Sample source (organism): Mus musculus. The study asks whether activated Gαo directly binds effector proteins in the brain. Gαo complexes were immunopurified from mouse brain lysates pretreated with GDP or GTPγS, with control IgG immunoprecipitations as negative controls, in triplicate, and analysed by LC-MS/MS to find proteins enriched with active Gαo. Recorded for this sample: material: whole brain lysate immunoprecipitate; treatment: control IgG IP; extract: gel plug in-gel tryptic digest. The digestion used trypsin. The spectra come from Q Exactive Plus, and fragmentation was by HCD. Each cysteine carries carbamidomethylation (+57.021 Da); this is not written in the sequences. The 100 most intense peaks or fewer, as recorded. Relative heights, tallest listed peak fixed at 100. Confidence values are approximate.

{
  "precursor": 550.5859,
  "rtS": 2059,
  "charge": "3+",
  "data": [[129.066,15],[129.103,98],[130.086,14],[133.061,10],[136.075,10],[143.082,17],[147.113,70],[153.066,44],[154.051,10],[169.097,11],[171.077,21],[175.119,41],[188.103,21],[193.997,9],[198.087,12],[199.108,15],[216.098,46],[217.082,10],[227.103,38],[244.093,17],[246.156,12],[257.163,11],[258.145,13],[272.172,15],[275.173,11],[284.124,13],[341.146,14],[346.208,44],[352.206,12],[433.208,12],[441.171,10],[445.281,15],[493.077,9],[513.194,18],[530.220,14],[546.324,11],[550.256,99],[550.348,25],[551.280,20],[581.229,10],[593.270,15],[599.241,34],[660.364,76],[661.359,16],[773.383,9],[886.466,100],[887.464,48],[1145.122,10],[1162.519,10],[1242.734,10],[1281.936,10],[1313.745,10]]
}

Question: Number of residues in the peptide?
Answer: A total of 15 residues.

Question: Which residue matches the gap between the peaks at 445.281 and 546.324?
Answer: That is a gap of 101.043, so it matches threonine (T) (residue mass 101.048).

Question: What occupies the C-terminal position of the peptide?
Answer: Lysine (K)

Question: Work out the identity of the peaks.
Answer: y1 +K = 147.113, y2 +Q = 275.173, y3 +A = 346.208, y4 +V = 445.281, y5 +T = 546.324, y6 +N = 660.364, y8 +PE = 886.466, b2 +NT = 216.098, b5 +DQA = 530.220, y1-H2O = 129.103, y1-NH3 = 130.086, y2-H2O = 257.163, y2-NH3 = 258.145, b2-H2O = 198.087, b4-H2O = 441.171, b5-NH3 = 513.194, b6-H2O = 599.241, a2 = 188.103, internal-PE-CO = 199.108, internal-TD = 217.082, internal-PE = 227.103, internal-DQ = 244.093, internal-PEN = 341.146, y8 13C = 887.464

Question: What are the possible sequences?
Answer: NTDQASM[Oxidation]PENTVAQK [0.99]

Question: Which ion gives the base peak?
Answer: m/z 886.466 is due to y8, that is, the last 8 residues (PENTVAQK), charge 1+.

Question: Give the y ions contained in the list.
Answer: y1, y2, y3, y4, y5, y6 and y8.

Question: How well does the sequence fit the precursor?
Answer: The calculated m/z equals 550.5860; accordingly, the error equals -0.2 ppm.